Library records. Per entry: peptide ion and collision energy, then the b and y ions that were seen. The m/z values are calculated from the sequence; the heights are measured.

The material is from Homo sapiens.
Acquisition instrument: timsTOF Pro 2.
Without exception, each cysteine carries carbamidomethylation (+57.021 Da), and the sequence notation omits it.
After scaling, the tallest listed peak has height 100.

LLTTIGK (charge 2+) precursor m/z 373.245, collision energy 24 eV
204.1343	45	y2
317.2183	47	y3
418.2660	51	y4
519.3137	100	y5
632.3978	50	y6

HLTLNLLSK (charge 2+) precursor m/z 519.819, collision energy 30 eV
234.1448	62	y2
465.2820	100	b4
692.4090	88	b6
788.4876	89	y7
901.5717	60	y8

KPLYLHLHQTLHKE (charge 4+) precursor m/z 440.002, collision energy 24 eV
226.1550	71	b2
446.7354	100	y7++
571.8069	71	y9++
616.3510	45	b10++
628.3489	41	y10++
709.8806	90	y11++
766.4226	95	y12++
865.5294	59	b7
892.4636	59	y7

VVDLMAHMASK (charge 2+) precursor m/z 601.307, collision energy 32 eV
234.1448	9	y2
305.1819	13	y3
314.1711	36	b3
427.2551	13	b4
436.2224	29	y4
558.2956	9	b5
573.2814	19	y5
629.3327	8	b6
644.3185	59	y6
766.3916	8	b7
775.3589	58	y7
888.4430	37	y8
897.4321	6	b8
968.4692	10	b9
1003.4700	100	y9
1055.5012	6	b10
1102.5383	10	y10

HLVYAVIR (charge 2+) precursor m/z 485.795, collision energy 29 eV
251.1503	36	b2
458.3085	22	y4
513.2820	78	b4
584.3191	51	b5
621.3719	100	y5
683.3875	35	b6
720.4403	72	y6
833.5244	72	y7

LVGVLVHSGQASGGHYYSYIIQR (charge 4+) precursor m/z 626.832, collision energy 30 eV
270.1812	100	b3
369.2496	59	b4
416.2616	11	y3
529.3456	45	y4
621.8170	21	y9++
692.4090	32	y5
779.4410	21	y6
850.4130	39	y15++
893.9290	30	y16++
942.5043	28	y7
962.4584	29	y17++
1011.9927	39	y18++
1105.5676	41	y8

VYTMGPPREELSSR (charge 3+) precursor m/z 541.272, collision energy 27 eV
564.2938	100	y10++
629.8141	48	y11++
680.3379	70	y12++
680.8319	33	b12++
720.3522	51	y6
761.8696	45	y13++

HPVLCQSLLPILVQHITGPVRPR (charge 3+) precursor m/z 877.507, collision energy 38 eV
235.1190	38	b2
630.3702	20	y11++
791.9807	73	y14++
868.4874	98	b15++
895.5472	67	y8
1012.6100	100	y18++
1149.1674	79	y20++
1198.7015	50	y21++

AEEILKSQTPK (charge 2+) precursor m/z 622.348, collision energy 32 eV
330.1296	28	b3
443.2137	70	b4
556.2977	60	b5
688.3988	100	y6
801.4829	92	y7
914.5670	61	y8
1043.6095	38	y9
1097.5837	45	b10

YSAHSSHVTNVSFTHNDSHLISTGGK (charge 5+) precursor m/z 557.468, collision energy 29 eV
225.1214	33	y5++
261.1557	65	y3
362.2034	32	y4
385.6645	54	b7++
435.1987	58	b8++
449.2354	37	y5
459.1987	56	b4
542.7440	38	b10++
562.3195	54	y6
564.7858	100	y11++
592.2782	58	b11++
633.2627	28	b6
633.3153	42	y12++
635.7942	40	b12++
675.4036	33	y7
683.8391	10	y13++
757.3734	50	y14++
770.3217	27	b7
800.8893	67	y15++
812.4625	29	y8
850.4235	25	y16++
899.4945	61	y9
907.4450	39	y17++
986.4326	47	b18++
1014.5214	34	y10
1054.9620	44	b19++
1128.5643	22	y11
1265.6233	25	y12
1366.6710	27	y13

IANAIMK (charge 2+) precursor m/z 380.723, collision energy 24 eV
299.1714	100	b3
370.2085	86	b4
391.2374	71	y3
462.2745	91	y4
576.3174	42	y5
647.3545	97	y6